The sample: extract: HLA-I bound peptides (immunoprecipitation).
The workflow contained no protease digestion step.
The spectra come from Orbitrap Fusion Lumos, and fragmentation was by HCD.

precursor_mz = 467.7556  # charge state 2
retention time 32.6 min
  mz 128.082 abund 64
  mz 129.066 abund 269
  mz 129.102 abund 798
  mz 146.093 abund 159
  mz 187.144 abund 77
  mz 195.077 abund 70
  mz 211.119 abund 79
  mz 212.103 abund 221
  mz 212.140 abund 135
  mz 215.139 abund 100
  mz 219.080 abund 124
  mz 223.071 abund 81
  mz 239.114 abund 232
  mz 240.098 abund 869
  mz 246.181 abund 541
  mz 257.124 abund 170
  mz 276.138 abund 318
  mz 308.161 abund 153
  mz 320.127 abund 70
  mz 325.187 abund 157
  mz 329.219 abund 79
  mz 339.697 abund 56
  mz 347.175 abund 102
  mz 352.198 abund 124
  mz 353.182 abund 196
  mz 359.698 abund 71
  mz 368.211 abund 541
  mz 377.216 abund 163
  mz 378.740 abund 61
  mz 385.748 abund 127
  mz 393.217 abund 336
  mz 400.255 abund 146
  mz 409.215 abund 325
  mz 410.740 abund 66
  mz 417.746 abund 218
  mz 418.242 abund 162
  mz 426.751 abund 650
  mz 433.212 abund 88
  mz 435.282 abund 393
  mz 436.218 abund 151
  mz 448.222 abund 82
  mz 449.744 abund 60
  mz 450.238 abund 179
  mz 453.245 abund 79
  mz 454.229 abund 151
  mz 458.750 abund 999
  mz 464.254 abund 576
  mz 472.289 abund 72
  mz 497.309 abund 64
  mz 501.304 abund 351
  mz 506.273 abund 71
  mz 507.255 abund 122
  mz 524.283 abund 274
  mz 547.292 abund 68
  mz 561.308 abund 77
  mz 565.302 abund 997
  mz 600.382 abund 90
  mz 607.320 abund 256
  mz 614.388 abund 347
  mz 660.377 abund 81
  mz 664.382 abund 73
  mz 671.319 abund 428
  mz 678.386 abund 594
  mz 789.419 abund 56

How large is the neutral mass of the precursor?
Neutral mass = 2 × (m/z − 1.00728) = 933.497 Da.

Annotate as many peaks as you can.
246.181,y2 +KV
393.217,y3 +M(ox)
464.254,y4 +A
565.302,y5 +T
678.386,y6 +L
339.697,y6++
257.124,b2 +QQ
409.215,b7++
329.219,y3-CH4SO
400.255,y4-CH4SO
501.304,y5-CH4SO
547.292,y5-H2O
614.388,y6-CH4SO
660.377,y6-H2O
789.419,y7-NH3
239.114,b2-H2O
240.098,b2-NH3
352.198,b3-H2O
353.182,b3-NH3
453.245,b4-H2O
454.229,b4-NH3
524.283,b5-H2O
671.319,b6-H2O
458.750,p-H2O++
187.144,int LT-CO
215.139,int LT
219.080,int AM(ox)
276.138,int M(ox)K
320.127,int TAM(ox)
347.175,int AM(ox)K
433.212,int LTAM(ox)
448.222,int TAM(ox)K

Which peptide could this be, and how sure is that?
QQLTAM(ox)KV [secure, 99%]

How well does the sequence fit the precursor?
Expected m/z 467.7550; deviation +1.4 ppm.

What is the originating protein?
Myosin-11 (MYH11, P35749), residues 811 to 818 (shared; other genes: 1).